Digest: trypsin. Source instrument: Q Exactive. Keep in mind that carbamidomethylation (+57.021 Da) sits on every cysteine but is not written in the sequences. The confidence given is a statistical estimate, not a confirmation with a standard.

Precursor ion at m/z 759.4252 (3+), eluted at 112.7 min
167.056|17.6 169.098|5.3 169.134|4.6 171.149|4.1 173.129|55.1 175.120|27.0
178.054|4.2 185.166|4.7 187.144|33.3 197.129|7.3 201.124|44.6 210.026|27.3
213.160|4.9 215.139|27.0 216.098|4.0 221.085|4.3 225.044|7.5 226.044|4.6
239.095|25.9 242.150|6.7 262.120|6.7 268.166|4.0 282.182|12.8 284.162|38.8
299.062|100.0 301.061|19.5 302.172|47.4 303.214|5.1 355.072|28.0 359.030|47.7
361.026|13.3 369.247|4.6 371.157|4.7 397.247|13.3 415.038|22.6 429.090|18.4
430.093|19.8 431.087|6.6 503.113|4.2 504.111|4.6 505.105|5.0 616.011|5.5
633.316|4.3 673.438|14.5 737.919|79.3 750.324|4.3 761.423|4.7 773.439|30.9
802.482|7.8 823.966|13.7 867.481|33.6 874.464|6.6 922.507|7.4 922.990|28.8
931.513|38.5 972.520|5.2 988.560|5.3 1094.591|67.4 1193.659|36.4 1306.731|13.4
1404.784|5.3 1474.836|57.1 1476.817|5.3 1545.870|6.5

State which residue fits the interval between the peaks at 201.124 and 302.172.
Gap of 101.048 observed, consistent with residue mass 101.048 for threonine (T).

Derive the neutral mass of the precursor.
Taking the proton mass 1.00728 off the m/z and then multiplying by 3 gives 2275.254 Da.

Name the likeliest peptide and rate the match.
SLTLQSTAPALVYEEGSLIKR, 0.99

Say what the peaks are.
169.098 [AP internal], 173.129 [a2], 175.120 [y1], 185.166 [LV-CO internal], 187.144 [LT-CO internal], 197.129 [LT-H2O internal], 201.124 [b2], 213.160 [LV internal], 215.139 [LT internal], 216.098 [QS internal], 242.150 [LQ internal], 282.182 [PAL internal], 284.162 [b3-H2O], 302.172 [b3], 303.214 [y2], 397.247 [b4-H2O], 673.438 [y6], 737.919 [y13(2+)], 773.439 [y14(2+)], 802.482 [y7], 823.966 [y15(2+)], 867.481 [y16(2+)], 922.507 [y17-H2O(2+)], 922.990 [y17-NH3(2+)], 1094.591 [y9], 1193.659 [y10], 1306.731 [y11], 1474.836 [y13], 1545.870 [y14]

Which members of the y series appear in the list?
y1, y2, y6, y7, y9, y10, y11, y13, y14, y15 and y16.

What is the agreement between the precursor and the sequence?
Theoretical m/z = 759.4214, thus error = +5.0 ppm.

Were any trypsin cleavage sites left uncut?
The missed-cleavage count is 1, with no cut after K20.